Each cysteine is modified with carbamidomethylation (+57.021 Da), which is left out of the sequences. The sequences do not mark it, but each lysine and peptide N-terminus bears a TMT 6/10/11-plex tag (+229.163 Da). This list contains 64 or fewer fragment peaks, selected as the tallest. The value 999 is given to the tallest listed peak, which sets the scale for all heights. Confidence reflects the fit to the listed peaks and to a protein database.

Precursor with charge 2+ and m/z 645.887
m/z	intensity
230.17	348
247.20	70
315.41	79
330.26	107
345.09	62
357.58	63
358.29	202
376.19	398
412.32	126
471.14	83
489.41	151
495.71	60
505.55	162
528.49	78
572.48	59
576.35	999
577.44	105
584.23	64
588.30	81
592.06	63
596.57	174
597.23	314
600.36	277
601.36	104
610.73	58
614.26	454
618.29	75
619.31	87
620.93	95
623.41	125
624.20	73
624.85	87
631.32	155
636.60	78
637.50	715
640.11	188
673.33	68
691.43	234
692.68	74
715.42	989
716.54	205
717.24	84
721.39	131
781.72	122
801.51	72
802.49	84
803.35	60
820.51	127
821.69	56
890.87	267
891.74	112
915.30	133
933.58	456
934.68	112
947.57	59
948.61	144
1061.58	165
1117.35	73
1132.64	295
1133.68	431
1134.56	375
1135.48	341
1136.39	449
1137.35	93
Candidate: QLEDSLK (0.99)
Neutral mass: 1289.759 Da
Order not fixed by the main ion series: none
What each peak is: y1 = 376.19; y2 = 489.41; y3 = 576.35; y4 = 691.43; y5 = 820.51; y6 = 933.58; b1 = 358.29; b3 = 600.36; b4 = 715.42; y4-H2O = 673.33; a1 = 330.26; a3 = 572.48; b5 or y5-H2O = 802.49; y3 M+1 = 577.44; b3 M+1 = 601.36; b4 M+1 = 716.54; y5 M+1 = 821.69; y6 M+1 = 934.68

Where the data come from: The study covers Homo sapiens and Mus musculus. Conditions of this sample: material: hippocampus; tmt channels: Ubqln2 knockout and wild type littermates mixed; method: TMT10-plex SPS-MS3, Orbitrap Fusion; fraction: 2. Proteins were proteolysed with trypsin. Ion dissociation was performed by CID. Low-resolution MS/MS; allow 0.5 m/z on fragment masses.